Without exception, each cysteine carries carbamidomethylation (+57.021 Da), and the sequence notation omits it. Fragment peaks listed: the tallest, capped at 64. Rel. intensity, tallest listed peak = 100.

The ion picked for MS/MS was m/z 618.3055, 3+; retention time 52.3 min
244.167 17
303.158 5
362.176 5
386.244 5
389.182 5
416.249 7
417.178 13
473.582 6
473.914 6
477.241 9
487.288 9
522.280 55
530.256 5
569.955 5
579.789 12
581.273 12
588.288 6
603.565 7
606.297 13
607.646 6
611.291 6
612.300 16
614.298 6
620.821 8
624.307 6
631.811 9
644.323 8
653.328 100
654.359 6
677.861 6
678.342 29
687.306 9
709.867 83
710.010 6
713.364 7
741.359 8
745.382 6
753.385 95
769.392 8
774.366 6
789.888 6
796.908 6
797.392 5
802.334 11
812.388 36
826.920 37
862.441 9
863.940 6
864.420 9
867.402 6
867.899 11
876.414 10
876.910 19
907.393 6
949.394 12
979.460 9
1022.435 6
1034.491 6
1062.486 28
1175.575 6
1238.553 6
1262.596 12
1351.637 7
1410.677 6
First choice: EAFSLFDDRGDDKIPK (prob. 0.99)
Modified residues: none | Precursor error: -3.0 ppm | Measured neutral mass: 1851.895 Da | Residues the ladder does not order: D8-I14, P15-K16
What each peak is: y11++ = 653.328 | y13++ = 753.385 | y12++ = 709.867 | y9++ = 522.280 | y14++ = 826.920 | y2 = 244.167 | precursor-H2O+++ = 612.300 | b4-H2O = 417.178 | y10++ = 579.789 | y15++ = 862.441 | y11-H2O++ = 644.323 | b8-H2O = 907.393

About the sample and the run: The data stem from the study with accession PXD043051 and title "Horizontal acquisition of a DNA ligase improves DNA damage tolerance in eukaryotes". Sampled organism(s): Adineta vaga. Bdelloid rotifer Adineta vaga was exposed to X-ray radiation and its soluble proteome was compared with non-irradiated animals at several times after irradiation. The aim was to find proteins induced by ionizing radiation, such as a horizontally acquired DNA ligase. Experimental condition: material: whole animal soluble protein extract. Cleaved with trypsin. Run on timsTOF Pro.